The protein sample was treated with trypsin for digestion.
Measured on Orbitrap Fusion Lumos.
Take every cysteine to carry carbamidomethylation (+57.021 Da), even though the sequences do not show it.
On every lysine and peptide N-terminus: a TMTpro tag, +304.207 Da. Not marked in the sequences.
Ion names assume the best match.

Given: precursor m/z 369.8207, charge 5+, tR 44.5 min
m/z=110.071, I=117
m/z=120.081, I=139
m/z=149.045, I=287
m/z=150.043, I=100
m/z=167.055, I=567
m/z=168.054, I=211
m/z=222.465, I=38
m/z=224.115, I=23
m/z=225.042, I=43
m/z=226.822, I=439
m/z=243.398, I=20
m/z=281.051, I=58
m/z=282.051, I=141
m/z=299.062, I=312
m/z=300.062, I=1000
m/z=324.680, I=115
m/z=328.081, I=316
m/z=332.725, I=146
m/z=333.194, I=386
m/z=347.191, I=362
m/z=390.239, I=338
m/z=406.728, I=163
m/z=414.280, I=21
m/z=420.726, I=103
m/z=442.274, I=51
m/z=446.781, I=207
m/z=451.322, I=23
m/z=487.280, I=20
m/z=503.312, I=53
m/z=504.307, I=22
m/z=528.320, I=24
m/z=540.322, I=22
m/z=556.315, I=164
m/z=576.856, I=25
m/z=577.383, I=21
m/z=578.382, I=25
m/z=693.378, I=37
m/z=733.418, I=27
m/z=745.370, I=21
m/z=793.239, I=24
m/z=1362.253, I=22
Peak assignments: y3^2+ +GKR = 332.725, y4^2+ +N(deam) = 390.239, y5^2+ +L = 446.781, y7^2+ +FL = 576.856, b1 +H = 442.274, b2 +N = 556.315, b3 +H = 693.378, b3^2+ = 347.191, b4^2+ +F = 420.726, a1 = 414.280, a2 = 528.320, imm. H = 110.071, imm. F = 120.081
Sequences that fit:
  HNHFLLN(deam)GKR [0.98]
Mods: deamidation on N7
Elemental formula: C71[13C]14H135N21[15N]4O20
Monoisotopic mass: 1844.0666 Da
Precursor error: +0.3 ppm
Cleavages seen: 7 of 9
From protein: Small ribosomal subunit protein uS4A (rpsD1, Q6MJ35)
Position in protein: 122-131
Organism: Bdellovibrio bacteriovorus
Residues the ladder does not order: G8-R10